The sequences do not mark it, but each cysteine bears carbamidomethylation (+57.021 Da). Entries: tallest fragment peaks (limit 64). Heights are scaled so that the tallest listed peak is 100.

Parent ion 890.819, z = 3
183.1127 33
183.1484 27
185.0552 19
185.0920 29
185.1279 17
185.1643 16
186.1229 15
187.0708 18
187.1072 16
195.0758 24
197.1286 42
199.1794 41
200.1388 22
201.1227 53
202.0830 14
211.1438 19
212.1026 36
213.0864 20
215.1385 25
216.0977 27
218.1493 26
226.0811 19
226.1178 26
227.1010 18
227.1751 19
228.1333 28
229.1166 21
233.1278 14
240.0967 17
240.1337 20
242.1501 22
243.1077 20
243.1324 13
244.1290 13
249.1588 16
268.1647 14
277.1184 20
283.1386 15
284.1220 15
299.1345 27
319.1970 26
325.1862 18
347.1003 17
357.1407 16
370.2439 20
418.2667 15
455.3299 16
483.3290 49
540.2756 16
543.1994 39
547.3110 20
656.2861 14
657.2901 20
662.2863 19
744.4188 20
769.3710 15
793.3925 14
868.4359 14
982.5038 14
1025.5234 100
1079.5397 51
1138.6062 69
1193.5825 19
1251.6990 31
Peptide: KGAILPGSDADIIILNPNSSFEVTAK (prob. 99%)
Calculated monoisotopic mass: 2669.4276 Da | Share of listed intensity explained: 43% | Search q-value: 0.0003 | Neutral mass: 2669.435 Da | Stretches of unproven order: K1-G2, A3-I4, P6-D11, P17-N18, S19-F21, A25-K26
Peaks accounted for: b11 at 1025.52 | b12 at 1138.61 | y2-NH3 at 201.12 | y10 at 1079.54 | b5 at 483.33 | b13 at 1251.70 | int. PNS at 299.13 | y2 at 218.15 | y3 at 319.20 | int. GAI at 242.15 | y2-H2O at 200.14 | b4 at 370.24 | y5 at 547.31 | b3-NH3 at 240.13 | y11 at 1193.58 | int. LNP at 325.19 | y10++ at 540.28 | int. PGSD at 357.14 | y4 at 418.27 | b2 at 186.12 | int. LPG at 268.16 | y8 at 868.44

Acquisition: The proteins were cleaved with trypsin. MS2 fragmentation method: HCD.